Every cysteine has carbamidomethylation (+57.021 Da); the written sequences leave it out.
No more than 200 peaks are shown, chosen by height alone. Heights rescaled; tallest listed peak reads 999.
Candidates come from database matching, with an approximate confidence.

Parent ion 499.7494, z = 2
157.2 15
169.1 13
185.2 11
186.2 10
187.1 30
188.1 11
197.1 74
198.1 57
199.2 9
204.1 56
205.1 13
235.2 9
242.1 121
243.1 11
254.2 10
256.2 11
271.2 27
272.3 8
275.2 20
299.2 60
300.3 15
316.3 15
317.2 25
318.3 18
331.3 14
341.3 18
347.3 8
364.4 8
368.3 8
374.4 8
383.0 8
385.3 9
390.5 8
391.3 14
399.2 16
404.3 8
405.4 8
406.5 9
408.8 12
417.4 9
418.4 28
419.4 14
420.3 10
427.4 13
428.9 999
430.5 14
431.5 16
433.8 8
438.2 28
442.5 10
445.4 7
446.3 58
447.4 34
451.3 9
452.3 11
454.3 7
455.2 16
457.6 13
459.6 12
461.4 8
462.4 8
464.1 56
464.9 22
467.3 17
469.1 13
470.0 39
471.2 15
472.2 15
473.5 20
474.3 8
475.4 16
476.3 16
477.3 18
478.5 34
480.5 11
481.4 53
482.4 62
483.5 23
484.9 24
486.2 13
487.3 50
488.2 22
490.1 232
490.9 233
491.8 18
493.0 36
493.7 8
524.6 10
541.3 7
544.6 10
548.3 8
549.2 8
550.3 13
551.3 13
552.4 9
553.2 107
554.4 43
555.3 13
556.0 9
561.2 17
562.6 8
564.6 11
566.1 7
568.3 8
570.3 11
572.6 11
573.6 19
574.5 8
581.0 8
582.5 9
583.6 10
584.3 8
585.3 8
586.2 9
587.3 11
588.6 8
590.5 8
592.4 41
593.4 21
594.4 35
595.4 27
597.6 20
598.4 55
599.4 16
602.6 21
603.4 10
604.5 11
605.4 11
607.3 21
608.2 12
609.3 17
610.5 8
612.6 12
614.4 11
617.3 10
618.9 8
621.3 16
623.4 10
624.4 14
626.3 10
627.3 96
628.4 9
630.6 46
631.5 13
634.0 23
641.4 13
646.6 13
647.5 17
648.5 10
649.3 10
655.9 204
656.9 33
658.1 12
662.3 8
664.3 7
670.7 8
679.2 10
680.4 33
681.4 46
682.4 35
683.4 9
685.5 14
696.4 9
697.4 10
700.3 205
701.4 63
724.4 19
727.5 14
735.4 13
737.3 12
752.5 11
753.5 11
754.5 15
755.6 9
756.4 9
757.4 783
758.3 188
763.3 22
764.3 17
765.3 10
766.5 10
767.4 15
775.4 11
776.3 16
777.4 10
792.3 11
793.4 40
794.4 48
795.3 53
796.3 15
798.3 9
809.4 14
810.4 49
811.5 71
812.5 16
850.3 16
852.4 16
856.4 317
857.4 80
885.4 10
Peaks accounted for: 204.1 is y2 +GK | 438.2 is y4 +YA | 553.2 is y5 +D | 700.3 is y6 +F | 757.4 is y7 +G | 856.4 is y8 +V | 428.9 is y8^2+ | 242.1 is b3 +AAV | 299.2 is b4 +G | 446.3 is b5 +F | 795.3 is b8 +DYA | 187.1 is y2-17 | 271.2 is a4 | 490.9 is precursor-18^2+ | 554.4 is y5 13C | 701.4 is y6 13C | 758.3 is y7 13C | 796.3 is b8 13C | 857.4 is y8 13C
Possible identities: {"AAVGFDYAGK": "99%"}
Modified residues: none
Chemical formula: C46H67N11O14
Monoisotopic mass: 997.4869 Da
Order not shown by the fragments: Y7-A8, G9-K10

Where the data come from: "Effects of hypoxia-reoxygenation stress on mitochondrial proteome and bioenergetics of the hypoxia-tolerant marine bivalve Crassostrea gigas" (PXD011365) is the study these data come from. The sample material stems from Magallana gigas. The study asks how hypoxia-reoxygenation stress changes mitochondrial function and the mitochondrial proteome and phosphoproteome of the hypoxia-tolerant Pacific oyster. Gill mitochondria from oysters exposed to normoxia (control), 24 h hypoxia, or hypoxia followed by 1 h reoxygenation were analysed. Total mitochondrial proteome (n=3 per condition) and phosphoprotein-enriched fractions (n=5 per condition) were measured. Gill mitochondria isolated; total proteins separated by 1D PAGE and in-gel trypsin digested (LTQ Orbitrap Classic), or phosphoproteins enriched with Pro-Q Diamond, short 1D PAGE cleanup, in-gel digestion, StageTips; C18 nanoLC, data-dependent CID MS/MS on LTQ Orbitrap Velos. Conditions of this sample: material: gill mitochondria; extract: phosphoprotein-enriched mitochondrial proteins. Enzymatic digestion was performed using trypsin. Fragment masses are of low resolution, good to about 0.5 m/z.